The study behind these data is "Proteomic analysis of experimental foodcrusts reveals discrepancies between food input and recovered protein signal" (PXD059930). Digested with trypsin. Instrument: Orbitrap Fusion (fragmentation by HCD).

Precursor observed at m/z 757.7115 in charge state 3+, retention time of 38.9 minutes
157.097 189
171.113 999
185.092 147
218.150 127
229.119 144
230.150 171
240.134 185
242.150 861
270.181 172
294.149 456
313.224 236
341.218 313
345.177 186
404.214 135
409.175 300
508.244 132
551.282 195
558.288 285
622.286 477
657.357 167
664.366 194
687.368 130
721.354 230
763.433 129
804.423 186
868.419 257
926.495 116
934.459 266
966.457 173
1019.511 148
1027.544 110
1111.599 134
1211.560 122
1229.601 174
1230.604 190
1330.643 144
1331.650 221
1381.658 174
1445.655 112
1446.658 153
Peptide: AVAVVEEKGLDYEFVNVDM[+15.9949]K
P(correct): 0.99
Also possible: none
Modified residues: oxidation on M19
Precursor mass error: -0.6 ppm
Backbone bonds with an ion: 11 of 19
Matched peaks:
171.11	b2
229.12	internal VE
230.15	y2-CH4SO
242.15	b3
270.18	internal VAV
294.15	y2
313.22	a4
341.22	b4
345.18	y3-CH4SO
409.18	y3
508.24	y4
558.29	y5-CH4SO
622.29	y5
657.36	y6-CH4SO
721.35	y6
804.42	y7-CH4SO
868.42	y7
1111.60	b11
1211.56	y10-CH4SO
1381.66	y12-CH4SO
1445.66	y12
1446.66	y12 isotope